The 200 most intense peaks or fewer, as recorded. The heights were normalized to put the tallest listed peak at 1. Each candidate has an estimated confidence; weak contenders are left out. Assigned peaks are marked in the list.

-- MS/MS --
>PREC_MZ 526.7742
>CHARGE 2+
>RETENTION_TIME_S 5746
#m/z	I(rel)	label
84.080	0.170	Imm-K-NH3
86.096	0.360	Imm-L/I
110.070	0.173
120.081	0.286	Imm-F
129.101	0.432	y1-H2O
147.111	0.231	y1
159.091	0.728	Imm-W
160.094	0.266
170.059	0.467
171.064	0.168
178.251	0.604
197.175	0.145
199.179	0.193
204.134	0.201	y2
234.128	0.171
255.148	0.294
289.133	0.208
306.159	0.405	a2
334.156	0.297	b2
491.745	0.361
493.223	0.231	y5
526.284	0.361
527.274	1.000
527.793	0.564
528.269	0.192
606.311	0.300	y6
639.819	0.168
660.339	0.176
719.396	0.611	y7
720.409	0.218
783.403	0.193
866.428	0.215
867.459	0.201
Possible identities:
#1 WFILSSDGK (confidence 99%)
Modified residues: none | Theoretical neutral mass: 1051.5338 Da | Bonds covered: 5 of 8 | Measured neutral mass: 1051.534 Da | Residues the ladder does not order: W1-F2, S5-D7

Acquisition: Recorded for this sample: organism: Saccharomyces cerevisiae. Protease: trypsin. MS/MS fragmentation: HCD.